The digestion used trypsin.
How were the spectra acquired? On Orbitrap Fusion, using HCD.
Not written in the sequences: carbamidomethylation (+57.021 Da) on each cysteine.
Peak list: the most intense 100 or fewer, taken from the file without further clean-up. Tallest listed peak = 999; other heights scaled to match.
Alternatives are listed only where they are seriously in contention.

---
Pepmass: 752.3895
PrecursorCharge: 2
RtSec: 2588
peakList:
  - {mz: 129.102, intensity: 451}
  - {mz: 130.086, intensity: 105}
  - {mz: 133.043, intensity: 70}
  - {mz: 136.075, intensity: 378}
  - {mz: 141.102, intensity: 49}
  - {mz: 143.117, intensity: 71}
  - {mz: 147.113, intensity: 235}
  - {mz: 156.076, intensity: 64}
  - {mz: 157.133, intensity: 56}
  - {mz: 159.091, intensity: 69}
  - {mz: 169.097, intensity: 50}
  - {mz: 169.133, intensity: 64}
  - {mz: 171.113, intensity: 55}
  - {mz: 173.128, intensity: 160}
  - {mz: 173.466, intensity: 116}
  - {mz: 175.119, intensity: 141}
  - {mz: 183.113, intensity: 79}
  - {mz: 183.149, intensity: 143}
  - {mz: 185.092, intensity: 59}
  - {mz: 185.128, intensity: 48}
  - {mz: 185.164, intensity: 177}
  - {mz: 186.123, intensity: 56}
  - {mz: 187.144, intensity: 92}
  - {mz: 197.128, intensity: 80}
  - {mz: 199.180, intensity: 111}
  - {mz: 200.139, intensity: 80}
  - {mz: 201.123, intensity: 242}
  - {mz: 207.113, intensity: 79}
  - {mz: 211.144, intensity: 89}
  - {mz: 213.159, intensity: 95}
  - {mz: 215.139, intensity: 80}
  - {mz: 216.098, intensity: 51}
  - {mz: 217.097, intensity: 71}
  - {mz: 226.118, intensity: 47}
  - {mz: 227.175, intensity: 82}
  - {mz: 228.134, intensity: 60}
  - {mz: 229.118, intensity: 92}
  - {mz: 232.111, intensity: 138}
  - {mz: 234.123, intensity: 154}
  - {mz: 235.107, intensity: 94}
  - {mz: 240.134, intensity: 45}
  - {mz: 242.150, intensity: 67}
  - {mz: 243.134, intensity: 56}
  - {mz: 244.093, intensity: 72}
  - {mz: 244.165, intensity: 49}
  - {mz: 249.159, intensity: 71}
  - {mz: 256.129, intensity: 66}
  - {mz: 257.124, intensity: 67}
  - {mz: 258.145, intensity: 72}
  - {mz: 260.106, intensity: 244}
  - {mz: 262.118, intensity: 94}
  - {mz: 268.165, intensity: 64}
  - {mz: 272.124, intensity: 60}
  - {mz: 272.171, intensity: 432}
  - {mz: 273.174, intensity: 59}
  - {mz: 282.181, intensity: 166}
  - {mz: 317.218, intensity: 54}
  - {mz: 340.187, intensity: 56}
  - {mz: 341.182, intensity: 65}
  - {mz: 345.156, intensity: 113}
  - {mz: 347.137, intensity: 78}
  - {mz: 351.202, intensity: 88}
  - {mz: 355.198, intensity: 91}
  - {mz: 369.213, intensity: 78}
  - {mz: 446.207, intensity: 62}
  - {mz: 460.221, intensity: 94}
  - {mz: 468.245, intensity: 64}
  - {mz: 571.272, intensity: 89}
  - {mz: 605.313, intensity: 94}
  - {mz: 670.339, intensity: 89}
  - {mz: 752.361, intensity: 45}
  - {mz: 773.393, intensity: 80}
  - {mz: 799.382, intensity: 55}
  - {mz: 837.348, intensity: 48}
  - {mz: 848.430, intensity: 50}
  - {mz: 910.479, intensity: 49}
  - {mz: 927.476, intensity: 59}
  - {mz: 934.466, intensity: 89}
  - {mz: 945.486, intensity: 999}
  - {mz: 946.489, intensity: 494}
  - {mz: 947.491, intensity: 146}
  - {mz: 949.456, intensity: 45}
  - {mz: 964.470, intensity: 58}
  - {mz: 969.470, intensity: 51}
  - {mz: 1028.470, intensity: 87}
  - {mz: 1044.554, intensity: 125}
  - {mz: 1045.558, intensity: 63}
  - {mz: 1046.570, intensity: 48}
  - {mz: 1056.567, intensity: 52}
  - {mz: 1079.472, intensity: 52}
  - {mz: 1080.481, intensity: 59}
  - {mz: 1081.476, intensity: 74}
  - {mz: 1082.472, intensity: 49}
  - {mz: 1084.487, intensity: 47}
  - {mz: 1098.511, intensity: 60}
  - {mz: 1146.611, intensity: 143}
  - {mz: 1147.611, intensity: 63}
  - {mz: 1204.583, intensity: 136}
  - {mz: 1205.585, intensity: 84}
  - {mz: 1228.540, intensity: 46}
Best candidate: ISVCVPSGVTEVEK (confidence 0.99)
PTMs: only the fixed ones; Elemental formula: C64H110N16O23S; Explained intensity: 40%; Measured neutral mass: 1502.764 Da; Order not shown by the fragments: I1-S2, S7-V9, T10-E13
Labelled peaks:
147.113,y1
605.313,y5
848.430,y8
945.486,y9
1044.554,y10
1204.583,y11
201.123,b2
460.221,b4
129.102,y1-H2O
130.086,y1-NH3
258.145,y2-H2O
927.476,y9-H2O
183.113,b2-H2O
282.181,b3-H2O
173.128,a2
341.182,VPSG internal
347.137,SVC internal
446.207,SVCV internal
571.272,PSGVTE internal
133.043,imm. C(cam)
946.489,y9+i
947.491,y9+2i
1045.558,y10+i
1046.570,y10+2i
1205.585,y11+i